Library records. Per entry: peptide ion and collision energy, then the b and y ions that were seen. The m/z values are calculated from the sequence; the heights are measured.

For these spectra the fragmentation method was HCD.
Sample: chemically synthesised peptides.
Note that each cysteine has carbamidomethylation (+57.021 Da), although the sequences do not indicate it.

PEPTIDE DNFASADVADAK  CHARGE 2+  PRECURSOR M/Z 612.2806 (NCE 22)
147.11 2 y_1
218.15 6 y_2
230.08 73 b_2
333.18 6 y_3
377.15 53 b_3
388.69 1 y_8^2
404.21 8 y_4
424.21 1 y_9^2
448.18 26 b_4
497.75 16 y_10^2
503.28 6 y_5
535.21 6 b_5
554.77 2 y_11^2
606.25 1 b_6
618.31 18 y_6
689.35 28 y_7
721.28 2 b_7
776.38 100 y_8
820.35 2 b_8
847.42 79 y_9
891.38 1 b_9
994.48 29 y_10
1006.41 1 b_10
1077.45 1 b_11

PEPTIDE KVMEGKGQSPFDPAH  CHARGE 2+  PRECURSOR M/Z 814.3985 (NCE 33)
156.08 100 y_1
227.11 20 y_2
228.17 2 b_2
324.17 46 y_3
359.21 2 b_3
439.19 6 y_4
488.25 2 b_4
545.28 2 b_5
673.37 4 b_6
683.31 9 y_6
700.82 1 y_13^2
730.39 1 b_7
770.35 5 y_7

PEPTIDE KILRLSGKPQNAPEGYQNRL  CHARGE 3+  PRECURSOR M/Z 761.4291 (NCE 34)
132.10 1 y_1
242.19 2 b_2
288.20 3 y_2
355.27 1 b_3
384.76 1 b_7^2
402.25 4 y_3
448.81 10 b_8^2
488.75 16 y_8^2
497.33 9 b_9^2
511.37 6 b_4
524.26 2 y_9^2
530.30 4 y_4
561.36 10 b_10^2
618.38 8 b_11^2
624.46 3 b_5
653.90 21 b_12^2
693.37 4 y_5
693.84 6 y_12^2
702.43 1 b_13^2
711.49 4 b_6
750.39 31 y_6
757.89 1 y_13^2
766.95 2 b_14^2
768.51 15 b_7
795.46 1 b_15^2
876.99 1 b_16^2
879.43 12 y_7
896.60 46 b_8
976.48 100 y_8
993.66 2 b_9
1021.05 3 y_18^2
1047.52 17 y_9
1077.59 1 y_19^2
1121.72 1 b_10
1161.56 17 y_10
1235.76 1 b_11
1289.62 2 y_11
1306.80 2 b_12
1386.68 1 y_12

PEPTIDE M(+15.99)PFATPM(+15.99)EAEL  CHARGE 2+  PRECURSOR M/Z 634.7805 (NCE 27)
132.10 79 y_1
245.10 18 b_2
261.14 30 y_2
564.25 92 b_5
705.31 19 y_6
808.34 59 b_7
937.38 100 b_8
1008.42 76 b_9
1137.46 31 b_10

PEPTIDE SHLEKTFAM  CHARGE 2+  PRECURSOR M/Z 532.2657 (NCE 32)
150.06 30 y_1
221.10 20 y_2
225.10 100 b_2
338.18 24 b_3
422.22 8 b_7^2
467.22 14 b_4
488.75 25 y_8^2
595.32 5 b_5
597.31 11 y_5
726.35 14 y_6
839.43 26 y_7
843.44 6 b_7

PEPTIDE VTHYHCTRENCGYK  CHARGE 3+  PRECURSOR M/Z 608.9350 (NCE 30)
147.11 16 y_1
201.12 9 b_2
338.18 17 b_3
501.25 9 b_4
594.25 14 y_9^2
662.78 57 y_10^2
744.31 100 y_11^2
812.84 61 y_12^2
863.36 15 y_13^2

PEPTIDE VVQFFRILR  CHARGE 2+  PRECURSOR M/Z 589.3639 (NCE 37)
175.12 100 y_1
199.14 35 b_2
288.20 13 y_2
327.20 23 b_3
352.73 3 y_5^2
389.22 2 b_6^2
401.29 18 y_3
426.27 10 y_6^2
474.27 4 b_4
490.30 24 y_7^2
539.83 29 y_8^2
557.39 2 y_4
621.34 2 b_5
704.46 4 y_5
777.44 22 b_6
851.53 9 y_6
890.52 12 b_7
979.58 14 y_7
1003.61 19 b_8
1078.65 2 y_8

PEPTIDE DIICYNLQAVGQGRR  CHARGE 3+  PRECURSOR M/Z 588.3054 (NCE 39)
175.12 69 y_1
229.12 29 b_2
436.25 10 y_8^2
492.79 11 y_9^2
549.81 18 y_10^2
573.32 7 y_5
631.34 48 y_11^2
711.36 100 y_12^2
743.43 5 y_7
767.90 48 y_13^2
871.49 5 y_8

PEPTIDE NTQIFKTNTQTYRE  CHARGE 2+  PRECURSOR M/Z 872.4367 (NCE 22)
304.16 15 y_2
344.16 75 b_3
457.24 100 b_4
467.22 12 y_3
568.27 18 y_4
570.79 5 y_9^2
604.31 30 b_5
644.32 13 y_10^2
696.33 14 y_5
700.86 26 y_11^2
732.40 11 b_6
764.89 67 y_12^2
797.38 20 y_6
798.91 60 b_13^2
815.42 42 y_13^2
833.45 23 b_7
911.42 35 y_7
947.49 6 b_8
1012.47 92 y_8
1048.54 6 b_9
1140.56 50 y_9
1176.60 8 b_10
1277.65 4 b_11
1287.63 76 y_10
1400.72 21 y_11
1440.71 4 b_12

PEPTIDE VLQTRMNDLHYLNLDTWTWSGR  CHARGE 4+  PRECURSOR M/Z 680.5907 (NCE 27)
175.12 5 y_1
213.16 6 b_2
232.14 7 y_2
253.13 7 y_4^2
303.65 9 y_5^2
319.17 33 y_3
396.69 5 y_6^2
505.25 73 y_4
604.81 13 b_10^2
606.30 100 y_5
643.33 9 b_16^3
686.35 23 b_11^2
742.89 17 b_12^2
756.37 5 y_12^2
792.38 20 y_6
799.91 39 b_13^2
843.45 5 b_7
856.45 25 b_14^2
893.43 8 y_7
913.96 77 b_15^2
958.48 20 b_8
964.49 52 b_16^2
1071.56 11 b_9
1208.62 10 b_10

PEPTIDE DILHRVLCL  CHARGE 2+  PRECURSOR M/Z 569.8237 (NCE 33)
132.10 9 y_1
229.12 35 b_2
292.13 38 y_2
318.18 9 b_5^2
342.20 2 b_3
367.72 13 b_6^2
399.23 34 y_6^2
405.22 2 y_3
424.26 9 b_7^2
455.77 34 y_7^2
479.26 5 b_4
504.28 19 b_8^2
504.29 19 y_4
512.31 3 y_8^2
635.36 14 b_5
660.39 39 y_5
734.43 17 b_6
797.45 100 y_6
847.51 26 b_7
910.53 69 y_7
1007.55 3 b_8

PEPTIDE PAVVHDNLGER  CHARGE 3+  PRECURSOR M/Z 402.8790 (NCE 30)
169.10 22 b_2
175.12 17 y_1
252.65 20 b_5^2
268.17 18 b_3
304.16 3 y_2
310.16 21 b_6^2
361.18 35 y_3
367.19 16 b_7^2
367.23 9 b_4
420.70 100 y_7^2
423.73 2 b_8^2
452.24 2 b_9^2
470.24 36 y_8^2
474.27 19 y_4
504.29 1 b_5
519.77 15 y_9^2
555.29 50 y_10^2
588.31 36 y_5
619.32 2 b_6
703.34 56 y_6
733.36 2 b_7
840.40 36 y_7
903.47 1 b_9
939.46 12 y_8

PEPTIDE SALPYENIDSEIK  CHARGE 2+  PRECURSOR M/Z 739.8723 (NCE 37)
147.11 59 y_1
159.08 100 b_2
260.20 53 y_2
272.16 16 b_3
389.24 10 y_3
476.27 73 y_4
591.30 59 y_5
604.30 29 y_10^2
704.38 24 y_6
818.43 58 y_7
947.47 87 y_8
1110.53 79 y_9
1207.58 83 y_10

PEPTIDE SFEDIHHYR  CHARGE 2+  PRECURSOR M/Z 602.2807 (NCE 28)
175.12 21 y_1
235.11 49 b_2
306.65 15 y_4^2
338.18 37 y_2
363.20 20 y_5^2
364.15 10 b_3
420.71 27 y_6^2
475.24 73 y_3
479.18 39 b_4
485.23 51 y_7^2
558.76 27 y_8^2
592.26 6 b_5
612.30 100 y_4
725.38 31 y_5
729.32 20 b_6
840.41 43 y_6
866.38 15 b_7
969.45 72 y_7
1029.44 8 b_8